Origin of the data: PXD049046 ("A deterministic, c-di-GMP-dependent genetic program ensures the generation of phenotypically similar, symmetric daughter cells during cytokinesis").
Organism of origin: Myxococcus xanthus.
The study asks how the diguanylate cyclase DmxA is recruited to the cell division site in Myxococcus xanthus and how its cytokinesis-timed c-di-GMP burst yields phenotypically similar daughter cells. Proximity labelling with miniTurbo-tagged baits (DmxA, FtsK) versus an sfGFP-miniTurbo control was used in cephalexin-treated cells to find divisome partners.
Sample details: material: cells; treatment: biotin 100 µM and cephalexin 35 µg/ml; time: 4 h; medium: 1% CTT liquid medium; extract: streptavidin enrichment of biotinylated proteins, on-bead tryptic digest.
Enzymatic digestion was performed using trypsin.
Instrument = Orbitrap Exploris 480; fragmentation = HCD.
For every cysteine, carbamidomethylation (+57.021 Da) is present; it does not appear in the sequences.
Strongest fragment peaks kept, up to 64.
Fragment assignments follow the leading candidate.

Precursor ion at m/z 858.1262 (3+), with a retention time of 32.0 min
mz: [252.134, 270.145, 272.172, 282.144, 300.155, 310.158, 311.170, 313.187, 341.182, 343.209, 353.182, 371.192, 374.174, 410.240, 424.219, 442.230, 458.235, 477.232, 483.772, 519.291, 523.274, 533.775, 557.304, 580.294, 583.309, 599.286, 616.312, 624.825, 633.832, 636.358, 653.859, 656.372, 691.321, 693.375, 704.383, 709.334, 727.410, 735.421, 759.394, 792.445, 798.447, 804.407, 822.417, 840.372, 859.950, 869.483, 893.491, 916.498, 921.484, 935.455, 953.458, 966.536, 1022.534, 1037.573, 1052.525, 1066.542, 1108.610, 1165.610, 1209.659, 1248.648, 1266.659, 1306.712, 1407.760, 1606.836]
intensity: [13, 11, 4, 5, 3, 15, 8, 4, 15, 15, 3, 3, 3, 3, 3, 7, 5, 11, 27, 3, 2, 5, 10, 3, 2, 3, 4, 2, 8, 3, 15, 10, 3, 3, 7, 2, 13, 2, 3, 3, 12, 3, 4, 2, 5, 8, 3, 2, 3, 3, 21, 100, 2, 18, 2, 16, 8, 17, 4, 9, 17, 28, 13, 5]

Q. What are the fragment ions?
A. y2 +PR 272.17; y3 +A 343.21; y4 +D 458.24; y5 +V 557.30; y6 +V 656.37; y7 +A 727.41; y8 +A 798.45; y9 +A 869.48; y10 +P 966.54; y10 2+ 483.77; y11 +A 1037.57; y11 2+ 519.29; y12 +A 1108.61; y13 +T 1209.66; y14 +P 1306.71; y14 2+ 653.86; y15 +T 1407.76; y15 2+ 704.38; b3 +LME 374.17; b6 +GPA 599.29; b7 +K[Biotin] 953.46; b7 2+ 477.23; b8 +L 1066.54; b8 2+ 533.78; b9 +V 1165.61; b9 2+ 583.31; b10 +T 1266.66; b10 2+ 633.83; b14 1606.84; b7-H2O 935.46; b10-H2O 1248.65; b10-H2O 2+ 624.83; b13-H2O 2+ 759.39; internal PTA-H2O 252.13; internal PTA 270.15; internal TPT-H2O 282.14; internal TPT 300.16; internal AAPA 311.17; internal AAAV 313.19; internal PTAA 341.18; internal TPTA 371.19; internal PAAAV 410.24; internal GPAK[Biotin] 580.29; internal PAK[Biotin]L 636.36; internal PAK[Biotin]LV 735.42

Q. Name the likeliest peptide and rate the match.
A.
  LMEGPAK[Biotin]LVTPTAAPAAAVVDAPR (0.90)

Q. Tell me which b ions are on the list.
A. b3, b6, b7, b8, b9, b10 and b14.

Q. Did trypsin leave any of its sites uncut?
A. Missed sites: 0.